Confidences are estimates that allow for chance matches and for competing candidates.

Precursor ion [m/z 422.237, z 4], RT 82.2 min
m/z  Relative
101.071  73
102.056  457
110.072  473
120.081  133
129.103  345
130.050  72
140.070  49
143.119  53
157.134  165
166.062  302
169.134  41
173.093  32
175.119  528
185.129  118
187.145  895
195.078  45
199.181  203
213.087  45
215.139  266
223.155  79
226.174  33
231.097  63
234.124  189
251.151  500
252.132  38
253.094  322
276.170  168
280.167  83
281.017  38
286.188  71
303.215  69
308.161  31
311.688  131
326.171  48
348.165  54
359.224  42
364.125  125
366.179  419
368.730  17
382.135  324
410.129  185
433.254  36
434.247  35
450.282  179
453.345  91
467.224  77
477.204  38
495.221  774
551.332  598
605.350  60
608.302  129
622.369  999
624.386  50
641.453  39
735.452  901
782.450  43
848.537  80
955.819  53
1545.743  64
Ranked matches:
1. IHDELETLLATFKR (near certain, 99%)
Modifications: none
Calculated mass: 1684.9148 Da
Cleavages seen: 11 of 13
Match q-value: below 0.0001
From protein: 8-amino-7-ketopelargonate synthase (HMPREF9195_00876, A0AA87NRD8)
Precursor neutral mass: 1684.919 Da
Explained peaks:
mz,ion
102.056,imm(E)
110.072,imm(H)
120.081,imm(F)
157.134,LA-CO internal
173.093,AT internal
175.119,y1
185.129,LA internal
187.145,TL-CO internal
213.087,ET-H2O internal
215.139,TL internal
223.155,a2
231.097,ET internal
251.151,b2
253.094,HD internal
276.170,y4 2+
286.188,y2-NH3
303.215,y2
311.688,y5 2+
348.165,b3-H2O
359.224,y6-H2O 2+
364.125,HDE-H2O internal
366.179,b3
382.135,HDE internal
433.254,y3-NH3
450.282,y3
467.224,a4
477.204,b4-H2O
495.221,b4
551.332,y4
608.302,b5
622.369,y5
735.452,y6
848.537,y7

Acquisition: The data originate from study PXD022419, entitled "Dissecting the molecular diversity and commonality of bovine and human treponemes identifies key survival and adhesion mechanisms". Recorded for this sample: material: cell pellet. Proteins were cut into peptides with trypsin. What were the spectra measured on? Q Exactive.